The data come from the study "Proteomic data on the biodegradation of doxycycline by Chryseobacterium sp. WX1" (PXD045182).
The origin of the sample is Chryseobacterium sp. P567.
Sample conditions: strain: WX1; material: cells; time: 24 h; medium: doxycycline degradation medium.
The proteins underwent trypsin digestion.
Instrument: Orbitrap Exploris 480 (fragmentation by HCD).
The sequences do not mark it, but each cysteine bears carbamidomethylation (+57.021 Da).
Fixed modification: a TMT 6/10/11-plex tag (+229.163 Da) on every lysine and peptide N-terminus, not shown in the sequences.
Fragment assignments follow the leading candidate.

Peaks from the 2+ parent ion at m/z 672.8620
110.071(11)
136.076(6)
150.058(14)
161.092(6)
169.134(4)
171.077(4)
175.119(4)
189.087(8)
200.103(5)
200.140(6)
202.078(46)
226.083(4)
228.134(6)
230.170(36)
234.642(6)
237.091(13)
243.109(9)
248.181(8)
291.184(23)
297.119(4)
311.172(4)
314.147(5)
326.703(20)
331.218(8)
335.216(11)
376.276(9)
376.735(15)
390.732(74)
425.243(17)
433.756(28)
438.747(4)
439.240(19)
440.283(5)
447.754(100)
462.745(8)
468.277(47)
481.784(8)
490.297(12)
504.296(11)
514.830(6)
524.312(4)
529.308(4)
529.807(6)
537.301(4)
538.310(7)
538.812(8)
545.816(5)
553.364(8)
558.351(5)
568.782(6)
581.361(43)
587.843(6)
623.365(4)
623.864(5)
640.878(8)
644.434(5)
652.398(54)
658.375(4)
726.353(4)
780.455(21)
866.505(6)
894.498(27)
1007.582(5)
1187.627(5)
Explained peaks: 150.058 [y1 +M], 237.091 [y2 +S], 331.218 [b1 +T], 468.277 [b2 +H], 581.361 [b3 +L], 652.398 [b4 +A], 780.455 [b5 +Q], 390.732 [b5^2+], 894.498 [b6 +N], 447.754 [b6^2+], 1007.582 [b7 +I], 504.296 [b7^2+], 438.747 [b6-18^2+], 439.240 [b6-17^2+], 545.816 [b8-18^2+], 440.283 [a2], 553.364 [a3], 866.505 [a6], 161.092 [int(TS-28)], 171.077 [int(TS-18)], 189.087 [int(TS)], 200.103 [int(AQ)], 200.140 [int(NI-28)], 228.134 [int(NI)], 243.109 [int(QN)], 314.147 [int(AQN)], 110.071 [imm. H], 230.170 [intact tag]
Assignment: THLAQNITSM (0.99)
PTMs: only the fixed ones
Chemical formula: C54[13C]4H98N15[15N]O18S
Precursor error: +1.8 ppm
Matched intensity: 63%
Bond coverage: 9 of 9
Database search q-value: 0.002
Protein: Isoleucine--tRNA ligase (ileS, A0AAD0YX32)
Residues: 893-902
Cleavage: one end was not made by the enzyme